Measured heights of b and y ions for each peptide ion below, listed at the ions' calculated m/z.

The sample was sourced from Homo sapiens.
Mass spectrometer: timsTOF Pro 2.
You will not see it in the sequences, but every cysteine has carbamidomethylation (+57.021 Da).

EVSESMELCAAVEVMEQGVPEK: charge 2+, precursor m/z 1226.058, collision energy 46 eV
229.118	33	b2
276.155	48	y2
373.208	100	y3
445.193	10	b4
472.277	33	y4
529.298	17	y5
657.357	36	y6
663.265	8	b6
786.399	33	y7
792.308	19	b7
905.392	29	b8
917.440	20	y8
1016.508	35	y9
1065.423	26	b9
1136.460	16	b10
1145.551	34	y10
1207.497	17	b11
1244.619	8	y11
1306.565	21	b12
1315.656	9	y12
1386.693	9	y13

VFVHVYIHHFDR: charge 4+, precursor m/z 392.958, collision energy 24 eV
287.640	26	y4^2
356.170	28	y5^2
437.214	100	y3
483.271	30	b4
494.243	34	y7^2
543.778	20	y8^2
574.273	41	y4
612.307	27	y9^2
711.332	19	y5
824.416	18	y6
987.480	31	y7
1086.548	17	y8

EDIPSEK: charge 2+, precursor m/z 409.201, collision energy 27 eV
245.077	13	b2
276.155	40	y2
363.187	100	y3
460.240	25	y4
573.324	18	y5
688.351	33	y6

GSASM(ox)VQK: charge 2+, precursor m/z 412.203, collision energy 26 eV
275.171	45	y2
374.240	55	y3
521.275	48	y4
608.307	100	y5
677.292	9	b7
679.344	21	y6
766.376	24	y7

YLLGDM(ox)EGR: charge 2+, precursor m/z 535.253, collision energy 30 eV
277.155	95	b2
623.245	100	y5
680.267	95	y6
793.351	91	y7
906.435	49	y8

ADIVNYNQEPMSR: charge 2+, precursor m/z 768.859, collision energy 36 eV
300.155	55	b3
393.191	24	y3
399.224	100	b4
490.244	100	y4
513.267	25	b5
619.287	70	y5
676.330	28	b6
747.345	12	y6
790.373	24	b7
861.388	14	y7
918.432	10	b8
1024.452	25	y8
1047.474	34	b9
1138.495	22	y9

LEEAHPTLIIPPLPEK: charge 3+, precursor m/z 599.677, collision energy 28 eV
292.176	33	y5^2
340.703	41	y6^2
373.208	14	y3
389.690	42	b7^2
446.232	29	b8^2
502.774	36	b9^2
559.316	27	b10^2
580.273	24	b5
583.345	45	y5
609.379	35	y11^2
656.369	18	b12^2
680.398	100	y6
777.948	19	y14^2
778.373	12	b7
793.482	15	y7
842.469	14	y15^2
891.457	24	b8
1004.541	17	b9
1117.625	7	b10

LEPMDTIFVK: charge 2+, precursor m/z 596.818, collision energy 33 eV
393.250	36	y3
506.334	34	y4
607.381	40	y5
687.302	12	b6
722.408	100	y6
800.386	49	b7
950.502	33	y8
1079.544	73	y9